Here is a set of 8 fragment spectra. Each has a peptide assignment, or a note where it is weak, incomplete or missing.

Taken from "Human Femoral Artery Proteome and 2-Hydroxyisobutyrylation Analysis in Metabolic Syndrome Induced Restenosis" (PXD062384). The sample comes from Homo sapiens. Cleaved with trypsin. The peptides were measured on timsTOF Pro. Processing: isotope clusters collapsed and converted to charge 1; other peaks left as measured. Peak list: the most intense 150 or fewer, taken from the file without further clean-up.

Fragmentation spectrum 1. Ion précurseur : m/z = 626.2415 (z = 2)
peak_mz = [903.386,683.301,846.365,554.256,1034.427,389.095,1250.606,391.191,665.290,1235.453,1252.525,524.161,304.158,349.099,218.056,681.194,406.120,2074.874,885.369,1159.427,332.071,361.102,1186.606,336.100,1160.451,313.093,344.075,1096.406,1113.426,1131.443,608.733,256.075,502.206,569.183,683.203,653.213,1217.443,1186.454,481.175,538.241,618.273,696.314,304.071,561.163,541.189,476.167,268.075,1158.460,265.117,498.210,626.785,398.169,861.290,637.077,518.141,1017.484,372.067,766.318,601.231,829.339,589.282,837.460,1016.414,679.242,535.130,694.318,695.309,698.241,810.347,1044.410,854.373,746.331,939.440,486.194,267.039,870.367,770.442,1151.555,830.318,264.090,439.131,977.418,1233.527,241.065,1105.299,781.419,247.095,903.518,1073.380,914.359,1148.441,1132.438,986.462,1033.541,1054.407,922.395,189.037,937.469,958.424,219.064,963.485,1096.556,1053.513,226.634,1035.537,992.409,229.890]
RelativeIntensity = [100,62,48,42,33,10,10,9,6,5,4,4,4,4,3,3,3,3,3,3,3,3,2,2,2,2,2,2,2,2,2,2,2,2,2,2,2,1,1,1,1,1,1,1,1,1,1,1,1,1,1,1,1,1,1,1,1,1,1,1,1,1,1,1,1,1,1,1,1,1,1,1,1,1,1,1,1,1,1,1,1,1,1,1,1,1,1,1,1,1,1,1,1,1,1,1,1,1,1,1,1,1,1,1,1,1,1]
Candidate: CNMGYEYSER, probability 0.99
Formula: C51H74N14O19S2
Error: -0.9 ppm
Share of listed intensity explained: 77%
Bond coverage: 7 of 9
Fragment annotation:
| m/z | ion |
|---|---|
| 304.16 | y2 |
| 391.19 | y3 |
| 554.26 | y4 |
| 683.30 | y5 |
| 846.37 | y6 |
| 903.39 | y7 |
| 1034.43 | y8 |
| 218.06 | b2 |
| 349.10 | b3 |
| 406.12 | b4 |
| 569.18 | b5 |
| 861.29 | b7 |
| 665.29 | y5-H2O |
| 829.34 | y6-NH3 |
| 885.37 | y7-H2O |
| 1016.41 | y8-H2O |
| 1131.44 | y9-NH3 |
| 332.07 | b3-NH3 |
| 389.10 | b4-NH3 |
| 681.19 | b6-NH3 |
| 541.19 | a5 |
| 481.18 | internal MGYE |
| 1132.44 | y9-NH3 isotope |

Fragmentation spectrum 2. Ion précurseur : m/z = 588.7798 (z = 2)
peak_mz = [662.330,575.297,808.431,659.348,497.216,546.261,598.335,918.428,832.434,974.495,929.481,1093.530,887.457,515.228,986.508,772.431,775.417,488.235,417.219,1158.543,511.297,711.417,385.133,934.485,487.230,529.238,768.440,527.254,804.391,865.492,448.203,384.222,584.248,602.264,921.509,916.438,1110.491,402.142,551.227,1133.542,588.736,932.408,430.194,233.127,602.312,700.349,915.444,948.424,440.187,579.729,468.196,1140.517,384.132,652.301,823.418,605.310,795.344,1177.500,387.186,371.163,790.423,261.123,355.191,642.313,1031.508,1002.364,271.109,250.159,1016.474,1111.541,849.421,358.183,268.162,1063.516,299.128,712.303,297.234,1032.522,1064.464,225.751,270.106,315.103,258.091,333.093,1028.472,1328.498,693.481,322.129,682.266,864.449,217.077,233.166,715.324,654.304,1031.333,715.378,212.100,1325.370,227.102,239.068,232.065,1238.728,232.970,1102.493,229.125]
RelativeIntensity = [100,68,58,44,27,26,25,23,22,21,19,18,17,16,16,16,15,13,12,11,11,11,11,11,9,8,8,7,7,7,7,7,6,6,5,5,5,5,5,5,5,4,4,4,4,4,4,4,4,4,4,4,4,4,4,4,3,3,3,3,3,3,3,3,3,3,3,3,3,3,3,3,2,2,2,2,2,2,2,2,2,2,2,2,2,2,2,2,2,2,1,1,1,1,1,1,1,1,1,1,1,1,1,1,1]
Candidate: CSGPGLSP(ox)GMVR, probability 0.75 / CSGPGLSPGM(ox)VR, probability 0.20
Fragment annotation for the leading candidate:
| m/z | ion |
|---|---|
| 575.30 | y5 |
| 662.33 | y6 |
| 775.42 | y7 |
| 832.43 | y8 |
| 929.48 | y9 |
| 986.51 | y10 |
| 402.14 | b5 |
| 515.23 | b6 |
| 602.26 | b7 |
| 384.13 | b5-H2O |
| 497.22 | b6-H2O |
| 584.25 | b7-H2O |
| 487.23 | a6 |

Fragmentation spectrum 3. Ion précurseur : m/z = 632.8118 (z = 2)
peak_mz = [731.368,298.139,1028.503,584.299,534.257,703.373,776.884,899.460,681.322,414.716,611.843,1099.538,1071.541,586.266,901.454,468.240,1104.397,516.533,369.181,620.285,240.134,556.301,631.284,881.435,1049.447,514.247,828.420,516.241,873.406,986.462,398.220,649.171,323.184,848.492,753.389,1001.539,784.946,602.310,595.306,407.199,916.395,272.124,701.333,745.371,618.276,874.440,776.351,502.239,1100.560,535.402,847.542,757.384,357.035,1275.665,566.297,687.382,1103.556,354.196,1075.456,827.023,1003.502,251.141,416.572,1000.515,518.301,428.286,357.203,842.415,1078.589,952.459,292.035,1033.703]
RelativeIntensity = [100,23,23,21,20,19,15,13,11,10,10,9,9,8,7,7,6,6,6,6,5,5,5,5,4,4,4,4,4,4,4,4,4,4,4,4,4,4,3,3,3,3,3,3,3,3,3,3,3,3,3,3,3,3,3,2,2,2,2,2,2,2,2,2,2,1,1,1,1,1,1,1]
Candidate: HLFWFPAEAF, probability 0.99
Formula: C66H81N13O13
Error: +1.1 ppm
Share of listed intensity explained: 58%
Bond coverage: 7 of 9
Fragment annotation:
| m/z | ion |
|---|---|
| 534.26 | y5 |
| 681.32 | y6 |
| 398.22 | b3 |
| 584.30 | b4 |
| 731.37 | b5 |
| 828.42 | b6 |
| 414.72 | b6^2 |
| 899.46 | b7 |
| 1028.50 | b8 |
| 1099.54 | b9 |
| 516.24 | y5-H2O |
| 556.30 | a4 |
| 703.37 | a5 |
| 1071.54 | a9 |
| 272.12 | internal AEA |
| 298.14 | internal PAE |

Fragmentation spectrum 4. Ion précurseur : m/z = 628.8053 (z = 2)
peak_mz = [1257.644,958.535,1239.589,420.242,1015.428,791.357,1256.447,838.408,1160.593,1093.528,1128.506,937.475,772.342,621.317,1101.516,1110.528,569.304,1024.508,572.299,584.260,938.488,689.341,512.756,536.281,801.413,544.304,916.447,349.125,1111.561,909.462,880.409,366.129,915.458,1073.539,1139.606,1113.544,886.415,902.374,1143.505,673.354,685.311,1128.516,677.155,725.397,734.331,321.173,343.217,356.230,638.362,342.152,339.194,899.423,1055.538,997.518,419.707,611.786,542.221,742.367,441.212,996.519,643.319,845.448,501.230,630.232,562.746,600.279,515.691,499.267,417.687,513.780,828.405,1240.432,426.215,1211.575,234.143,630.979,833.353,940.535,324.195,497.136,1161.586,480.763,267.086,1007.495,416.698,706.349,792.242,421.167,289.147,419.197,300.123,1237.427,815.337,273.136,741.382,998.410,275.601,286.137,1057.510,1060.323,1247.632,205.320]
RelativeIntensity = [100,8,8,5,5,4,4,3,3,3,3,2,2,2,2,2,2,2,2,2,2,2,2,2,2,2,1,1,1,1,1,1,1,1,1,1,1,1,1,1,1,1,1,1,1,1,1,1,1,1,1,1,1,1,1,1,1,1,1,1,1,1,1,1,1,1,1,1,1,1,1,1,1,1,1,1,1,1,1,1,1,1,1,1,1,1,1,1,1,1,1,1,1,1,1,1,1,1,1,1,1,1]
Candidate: KINESTQNWH, probability 0.90
Formula: C54H81N17O18
Error: +1.2 ppm
Share of listed intensity explained: 8%
Bond coverage: 8 of 9
Fragment annotation:
| m/z | ion |
|---|---|
| 584.26 | y4 |
| 685.31 | y5 |
| 772.34 | y6 |
| 1015.43 | y8 |
| 1128.51 | y9 |
| 356.23 | b3 |
| 673.35 | b6 |
| 801.41 | b7 |
| 915.46 | b8 |
| 998.41 | y8-NH3 |

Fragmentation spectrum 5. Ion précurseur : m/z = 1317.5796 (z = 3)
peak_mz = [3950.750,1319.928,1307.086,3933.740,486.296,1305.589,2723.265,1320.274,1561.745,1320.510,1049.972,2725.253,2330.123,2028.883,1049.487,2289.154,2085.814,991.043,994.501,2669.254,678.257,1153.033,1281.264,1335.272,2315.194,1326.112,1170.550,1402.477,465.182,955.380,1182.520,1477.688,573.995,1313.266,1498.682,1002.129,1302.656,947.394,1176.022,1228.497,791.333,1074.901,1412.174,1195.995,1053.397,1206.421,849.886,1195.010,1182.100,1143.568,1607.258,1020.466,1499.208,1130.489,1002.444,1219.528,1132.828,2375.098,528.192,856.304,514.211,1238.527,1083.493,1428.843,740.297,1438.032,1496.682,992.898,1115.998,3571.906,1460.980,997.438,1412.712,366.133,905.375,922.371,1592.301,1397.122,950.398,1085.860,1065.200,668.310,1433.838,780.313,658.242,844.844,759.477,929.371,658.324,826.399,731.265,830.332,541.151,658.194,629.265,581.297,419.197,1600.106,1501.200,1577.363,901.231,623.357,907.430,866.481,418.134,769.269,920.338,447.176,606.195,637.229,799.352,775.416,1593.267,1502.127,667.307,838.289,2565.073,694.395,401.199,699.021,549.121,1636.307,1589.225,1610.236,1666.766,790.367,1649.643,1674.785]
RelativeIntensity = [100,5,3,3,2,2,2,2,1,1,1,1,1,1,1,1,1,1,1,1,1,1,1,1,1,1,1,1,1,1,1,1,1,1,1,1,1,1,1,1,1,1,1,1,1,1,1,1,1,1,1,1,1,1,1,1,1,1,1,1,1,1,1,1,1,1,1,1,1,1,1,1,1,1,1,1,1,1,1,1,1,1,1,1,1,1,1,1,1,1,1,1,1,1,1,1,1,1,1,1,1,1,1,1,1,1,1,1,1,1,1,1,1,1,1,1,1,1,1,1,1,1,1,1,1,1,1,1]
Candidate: DLC(cam)GC(cam)YSVSSVLPGC(cam)AQPWN(deam)HGETFTC(cam)TAAHPELK, probability 0.40 / DLC(cam)GC(cam)YSVSSVLPGC(cam)AQ(deam)PWNHGETFTC(cam)TAAHPELK, probability 0.10
Fragment annotation for the leading candidate:
| m/z | ion |
|---|---|
| 486.30 | y4 |
| 623.36 | y5 |
| 694.40 | y6 |
| 866.48 | y8 |
| 1561.75 | y14 |
| 849.89 | y15^2 |
| 907.43 | y16^2 |
| 1305.59 | y23^2 |
| 2723.27 | y24 |
| 1498.68 | y27^2 |
| 606.20 | b5 |
| 769.27 | b6 |
| 856.30 | b7 |
| 955.38 | b8 |
| 1228.50 | b11 |
| 1219.53 | y21-H2O^2 |
| 838.29 | b7-H2O |

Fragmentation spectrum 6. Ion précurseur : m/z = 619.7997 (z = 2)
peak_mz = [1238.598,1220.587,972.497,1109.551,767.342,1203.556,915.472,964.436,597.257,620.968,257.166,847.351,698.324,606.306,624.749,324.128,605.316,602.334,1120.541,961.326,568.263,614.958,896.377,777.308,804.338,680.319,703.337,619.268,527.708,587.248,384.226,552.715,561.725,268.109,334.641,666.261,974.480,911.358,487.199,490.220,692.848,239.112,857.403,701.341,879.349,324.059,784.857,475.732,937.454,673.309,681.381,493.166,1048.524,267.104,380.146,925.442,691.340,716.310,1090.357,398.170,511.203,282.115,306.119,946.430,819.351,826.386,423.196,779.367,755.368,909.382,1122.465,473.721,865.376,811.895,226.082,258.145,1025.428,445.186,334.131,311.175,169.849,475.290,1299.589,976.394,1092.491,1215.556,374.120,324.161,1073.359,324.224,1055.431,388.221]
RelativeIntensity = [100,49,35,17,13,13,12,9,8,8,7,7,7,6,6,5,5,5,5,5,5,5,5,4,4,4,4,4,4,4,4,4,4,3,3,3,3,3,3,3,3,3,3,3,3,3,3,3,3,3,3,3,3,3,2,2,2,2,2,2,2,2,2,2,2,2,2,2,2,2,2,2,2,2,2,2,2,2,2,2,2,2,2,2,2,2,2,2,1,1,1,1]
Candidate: Q(deam)HGPNVC(cam)AVQK, probability 0.98
Formula: C51H83N17O17S
Error: -2.0 ppm
Share of listed intensity explained: 42%
Bond coverage: 7 of 10
Fragment annotation:
| m/z | ion |
|---|---|
| 605.32 | y5 |
| 915.47 | y8 |
| 972.50 | y9 |
| 1109.55 | y10 |
| 267.10 | b2 |
| 324.13 | b3 |
| 865.38 | b8 |
| 964.44 | b9 |
| 1092.49 | b10 |
| 258.15 | y2-NH3 |
| 306.12 | b3-H2O |
| 777.31 | b7-NH3 |
| 847.35 | b8-H2O |
| 946.43 | b9-H2O |
| 473.72 | b9-H2O^2 |
| 239.11 | a2 |
| 1238.60 | prec |
| 445.19 | internal NVC(cam)A |

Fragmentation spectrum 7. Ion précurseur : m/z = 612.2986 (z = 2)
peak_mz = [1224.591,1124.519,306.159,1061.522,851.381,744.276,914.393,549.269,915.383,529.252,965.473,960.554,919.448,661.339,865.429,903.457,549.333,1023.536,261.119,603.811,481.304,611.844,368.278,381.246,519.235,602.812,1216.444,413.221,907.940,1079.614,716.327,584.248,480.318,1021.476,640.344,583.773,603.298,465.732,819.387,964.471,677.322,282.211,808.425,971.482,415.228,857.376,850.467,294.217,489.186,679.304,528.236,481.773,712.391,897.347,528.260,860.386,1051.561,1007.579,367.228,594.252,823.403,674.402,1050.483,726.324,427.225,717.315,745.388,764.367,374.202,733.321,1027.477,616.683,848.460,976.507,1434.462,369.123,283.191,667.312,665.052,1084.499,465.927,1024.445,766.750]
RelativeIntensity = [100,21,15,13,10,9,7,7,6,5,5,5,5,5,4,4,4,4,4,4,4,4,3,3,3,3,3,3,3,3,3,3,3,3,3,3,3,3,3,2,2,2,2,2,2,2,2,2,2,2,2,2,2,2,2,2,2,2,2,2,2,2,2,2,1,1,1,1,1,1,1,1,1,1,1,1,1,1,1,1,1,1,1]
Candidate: (+26)-IGLAVC(cam)YDMR, probability 0.40
Fragment annotation:
| m/z | ion |
|---|---|
| 306.16 | y2 |
| 584.25 | y4 |
| 744.28 | y5 |
| 914.39 | y7 |
| 1027.48 | y8 |
| 1084.50 | y9 |
| 381.25 | b4 |
| 480.32 | b5 |
| 640.34 | b6 |
| 897.35 | y7-NH3 |
| 603.30 | prec-H2O^2 |

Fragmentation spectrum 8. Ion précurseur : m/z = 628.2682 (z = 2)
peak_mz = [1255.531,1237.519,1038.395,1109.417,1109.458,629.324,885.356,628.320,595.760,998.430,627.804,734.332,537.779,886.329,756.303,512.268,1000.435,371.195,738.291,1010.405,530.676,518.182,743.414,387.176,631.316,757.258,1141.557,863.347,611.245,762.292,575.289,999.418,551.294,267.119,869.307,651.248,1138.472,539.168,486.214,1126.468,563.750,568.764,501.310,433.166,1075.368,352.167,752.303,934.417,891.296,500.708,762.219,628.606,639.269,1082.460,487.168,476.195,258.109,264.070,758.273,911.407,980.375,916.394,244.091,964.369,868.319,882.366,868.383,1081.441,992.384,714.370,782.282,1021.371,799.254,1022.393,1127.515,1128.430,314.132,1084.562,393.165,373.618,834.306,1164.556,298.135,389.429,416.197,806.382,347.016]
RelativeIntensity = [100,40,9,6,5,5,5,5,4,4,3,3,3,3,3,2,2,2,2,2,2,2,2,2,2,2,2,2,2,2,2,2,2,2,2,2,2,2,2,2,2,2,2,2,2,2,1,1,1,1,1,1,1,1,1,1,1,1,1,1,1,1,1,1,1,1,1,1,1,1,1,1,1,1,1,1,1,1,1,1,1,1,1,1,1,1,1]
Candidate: EQLEEEEEAK plus a sodium ion in place of a proton (+21.982 Da), site not determined, probability 0.90
Fragment annotation:
| m/z | ion |
|---|---|
| 734.33 | y6 |
| 885.36 | y7 |
| 998.43 | y8 |
| 1126.47 | y9 |
| 563.75 | y9^2 |
| 258.11 | b2 |
| 371.20 | b3 |
| 651.25 | b5 |
| 1038.40 | b8 |
| 1109.42 | b9 |
| 868.32 | y7-NH3 |
| 1109.46 | y9-NH3 |
| 762.29 | b6-H2O |
| 1021.37 | b8-NH3 |
| 1255.53 | prec |